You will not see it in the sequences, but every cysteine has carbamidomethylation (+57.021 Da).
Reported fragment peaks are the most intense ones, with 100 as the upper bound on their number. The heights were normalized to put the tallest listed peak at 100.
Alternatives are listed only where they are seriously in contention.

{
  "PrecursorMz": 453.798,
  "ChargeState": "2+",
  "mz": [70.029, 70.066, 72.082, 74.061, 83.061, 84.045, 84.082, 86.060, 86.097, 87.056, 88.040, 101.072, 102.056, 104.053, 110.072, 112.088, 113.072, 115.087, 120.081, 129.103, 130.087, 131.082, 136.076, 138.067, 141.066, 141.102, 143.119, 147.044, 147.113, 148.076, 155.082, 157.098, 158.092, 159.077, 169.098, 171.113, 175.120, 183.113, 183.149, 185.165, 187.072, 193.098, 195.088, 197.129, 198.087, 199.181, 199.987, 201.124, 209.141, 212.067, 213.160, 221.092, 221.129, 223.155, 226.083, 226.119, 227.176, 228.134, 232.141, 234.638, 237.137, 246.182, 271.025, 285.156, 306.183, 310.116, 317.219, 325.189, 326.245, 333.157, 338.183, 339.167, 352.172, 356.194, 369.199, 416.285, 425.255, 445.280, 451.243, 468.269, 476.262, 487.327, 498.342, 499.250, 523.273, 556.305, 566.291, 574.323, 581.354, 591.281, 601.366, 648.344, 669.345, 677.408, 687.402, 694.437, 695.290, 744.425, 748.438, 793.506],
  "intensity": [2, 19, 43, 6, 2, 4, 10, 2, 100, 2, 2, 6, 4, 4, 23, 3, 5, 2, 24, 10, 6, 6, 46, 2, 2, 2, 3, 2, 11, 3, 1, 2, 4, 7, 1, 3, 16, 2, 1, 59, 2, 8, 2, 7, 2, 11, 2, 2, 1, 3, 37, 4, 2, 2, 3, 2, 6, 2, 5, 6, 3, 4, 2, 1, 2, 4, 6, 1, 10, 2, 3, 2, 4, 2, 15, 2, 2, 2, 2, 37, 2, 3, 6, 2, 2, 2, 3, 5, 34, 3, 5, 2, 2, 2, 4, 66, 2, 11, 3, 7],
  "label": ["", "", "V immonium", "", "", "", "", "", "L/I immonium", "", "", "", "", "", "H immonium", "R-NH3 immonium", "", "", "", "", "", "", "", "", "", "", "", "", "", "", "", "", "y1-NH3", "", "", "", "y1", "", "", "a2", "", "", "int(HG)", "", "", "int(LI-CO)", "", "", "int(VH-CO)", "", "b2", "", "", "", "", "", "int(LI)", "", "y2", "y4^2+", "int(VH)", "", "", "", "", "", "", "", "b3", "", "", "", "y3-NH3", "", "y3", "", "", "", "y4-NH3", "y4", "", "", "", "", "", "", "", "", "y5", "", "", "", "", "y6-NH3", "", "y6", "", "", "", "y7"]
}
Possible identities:
1. LVLIVHGR (99%)
Modifications: none | Explained intensity: 59% | Observed mass: 905.581 Da | Residues the ladder does not order: none

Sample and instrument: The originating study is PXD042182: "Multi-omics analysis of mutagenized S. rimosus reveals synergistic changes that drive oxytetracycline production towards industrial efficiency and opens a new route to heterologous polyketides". Source organism: Streptomyces rimosus subsp. rimosus. Sample conditions: material: cells. The proteins had been digested by trypsin. The measurements were made on Q Exactive HF. Where isotope peaks gave a fragment's charge, it was converted to its singly charged m/z.